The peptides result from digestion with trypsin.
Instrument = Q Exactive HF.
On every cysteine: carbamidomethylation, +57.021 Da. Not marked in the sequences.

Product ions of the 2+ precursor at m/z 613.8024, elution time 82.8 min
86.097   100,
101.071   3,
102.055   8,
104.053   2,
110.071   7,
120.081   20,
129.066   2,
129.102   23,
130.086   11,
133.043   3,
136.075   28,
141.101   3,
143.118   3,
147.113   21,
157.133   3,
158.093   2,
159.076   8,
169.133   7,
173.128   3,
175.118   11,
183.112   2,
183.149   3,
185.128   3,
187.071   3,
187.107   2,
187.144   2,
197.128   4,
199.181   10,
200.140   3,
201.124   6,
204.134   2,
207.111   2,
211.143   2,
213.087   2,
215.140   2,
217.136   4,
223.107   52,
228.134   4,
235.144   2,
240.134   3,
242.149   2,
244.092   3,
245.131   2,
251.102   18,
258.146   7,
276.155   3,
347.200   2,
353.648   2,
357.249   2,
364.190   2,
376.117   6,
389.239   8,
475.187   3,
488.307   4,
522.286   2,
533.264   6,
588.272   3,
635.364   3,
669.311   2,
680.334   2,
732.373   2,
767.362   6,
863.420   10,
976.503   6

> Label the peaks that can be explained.
Imm-L/I	86.097
a_2	223.107
Imm-Y	136.075
y_1-H2O	129.102
y_1	147.113
b_2	251.102
y_1-NH3	130.086
y_7	863.420
y_3	389.239
Imm-E	102.055
y_2-H2O	258.146
y_8	976.503
internal MED	376.117
y_4	488.307
internal IM-CO	217.136
y_2	276.155
internal MEDV	475.187
y_6	732.373
Imm-M	104.053
b_3	364.190
internal IM	245.131

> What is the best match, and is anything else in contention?
SYIMEDVLEK
Confidence: 99%

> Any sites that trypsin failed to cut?
There are none.